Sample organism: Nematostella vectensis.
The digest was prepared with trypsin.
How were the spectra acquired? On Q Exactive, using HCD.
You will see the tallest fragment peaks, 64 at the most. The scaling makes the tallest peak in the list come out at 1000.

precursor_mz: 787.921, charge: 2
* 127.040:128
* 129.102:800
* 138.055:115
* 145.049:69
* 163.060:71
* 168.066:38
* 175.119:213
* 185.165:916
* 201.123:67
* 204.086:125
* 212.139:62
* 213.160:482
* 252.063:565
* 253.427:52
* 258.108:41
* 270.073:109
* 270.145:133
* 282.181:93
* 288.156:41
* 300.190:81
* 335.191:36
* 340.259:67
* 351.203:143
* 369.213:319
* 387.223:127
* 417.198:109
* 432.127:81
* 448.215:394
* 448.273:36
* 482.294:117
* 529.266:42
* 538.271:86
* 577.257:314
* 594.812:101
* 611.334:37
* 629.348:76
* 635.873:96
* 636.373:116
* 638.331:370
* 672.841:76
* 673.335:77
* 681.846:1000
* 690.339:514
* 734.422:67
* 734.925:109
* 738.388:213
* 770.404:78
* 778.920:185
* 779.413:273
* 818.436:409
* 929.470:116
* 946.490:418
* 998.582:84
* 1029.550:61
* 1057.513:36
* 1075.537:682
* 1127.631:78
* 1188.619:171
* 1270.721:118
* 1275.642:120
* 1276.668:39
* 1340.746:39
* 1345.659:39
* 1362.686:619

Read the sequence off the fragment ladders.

For the precursor at m/z 787.921 in charge state 2+, the neutral mass is 1573.827 Da.

y series, C-terminal end first, starting from the mass of water plus a proton (19.018):
y1 175.119: +156.101 = R
y ion 448.215: +273.096 = a mass that would fit C(+57.02) + L/I, or S + W
y ion 577.257: +129.042 = E
y ion 690.339: +113.082 = L/I
y ion 818.436: +128.097 = K
y ion 946.490: +128.054 = Q
y ion 1075.537: +129.047 = E
y ion 1188.619: +113.082 = L/I
y ion 1275.642: +87.023 = S
y ion 1362.686: +87.044 = S
Last y ion to whole peptide (MH+): 212.15 = a mass that would fit L/I + V

b ions in order from the N-terminus, measured from a proton (1.007):
b2 213.160: +212.153 = a mass that would fit L/I + V
b3 300.190: +87.030 = S
b4 387.223: +87.033 = S
b6 629.348: +242.125 = a mass that would fit E + L/I, or K + N
b ion 998.582: +369.234 = an unresolved gap
b ion 1127.631: +129.049 = E

Sequence with mass gaps: [212.153 Da]SSLEQKLE[273.096 Da]R. Leu and Ile weigh the same, so both are written L.

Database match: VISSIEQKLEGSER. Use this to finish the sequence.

212.153: VI, 212.152 by calculation
273.096: GSE, 273.096 by calculation
Total: 1573.831 Da calculated, 1573.827 Da from the precursor.

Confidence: very high
Ions assigned: y1 (175.119), y4 (448.215), y5 (577.257), y6 (690.339), y7 (818.436), y8 (946.490), y9 (1075.537), y9^2 (538.271), y10 (1188.619), y10^2 (594.812), y11 (1275.642), y11^2 (638.331), y12 (1362.686), y12^2 (681.846), y13^2 (738.388), b2 (213.160), b3 (300.190), b4 (387.223), b6 (629.348), b9 (998.582), b10 (1127.631), y8-NH3 (929.470), y9-H2O^2 (529.266), y12-NH3 (1345.659), y12-H2O^2 (672.841), y12-NH3^2 (673.335), b3-H2O (282.181), b4-H2O (369.213), b5-H2O (482.294), b6-H2O (611.334), a2 (185.165), p-H2O^2 (778.920), p-NH3^2 (779.413), int IS (201.123), int EQ (258.108), int ISS-H2O (270.145), int ISS (288.156), int SSIE (417.198)